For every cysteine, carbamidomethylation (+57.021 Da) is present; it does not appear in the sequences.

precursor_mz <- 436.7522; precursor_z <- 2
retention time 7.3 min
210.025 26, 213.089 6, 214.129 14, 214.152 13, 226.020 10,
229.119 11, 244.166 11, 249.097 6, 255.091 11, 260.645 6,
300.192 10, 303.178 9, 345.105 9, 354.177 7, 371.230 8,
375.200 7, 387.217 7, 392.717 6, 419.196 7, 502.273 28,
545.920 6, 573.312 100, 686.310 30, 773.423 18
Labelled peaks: 303.178 y(3), 502.273 y(5), 573.312 y(6), 773.423 y(7), 387.217 y(7)²⁺, 300.192 b(2), 371.230 b(3), 214.129 y(2)-H2O
Candidate: VK[Lactyl]AAQAGR
P(correct): 0.90
Theoretical neutral mass: 871.4876 Da | Precursor mass error: +2.6 ppm | Explained intensity: 53% | Protein's organism: Homo sapiens | Precursor neutral mass: 871.490 Da | Residues whose order the peaks leave open: A4-Q5, A6-R8

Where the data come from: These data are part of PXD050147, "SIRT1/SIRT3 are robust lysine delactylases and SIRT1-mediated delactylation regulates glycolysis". Species of origin: Homo sapiens. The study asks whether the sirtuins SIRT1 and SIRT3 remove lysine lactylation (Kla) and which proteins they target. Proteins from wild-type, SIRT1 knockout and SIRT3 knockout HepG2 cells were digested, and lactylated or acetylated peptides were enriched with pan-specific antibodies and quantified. Sample details: strain: HepG2; material: cells; health: hepatoblastoma; genotype: SIRT1 knockout; extract: lysine lactylation peptide enrichment (pan anti-Kla). Enzyme used for proteolysis: trypsin. Instrument: Q Exactive HF; fragmentation: HCD.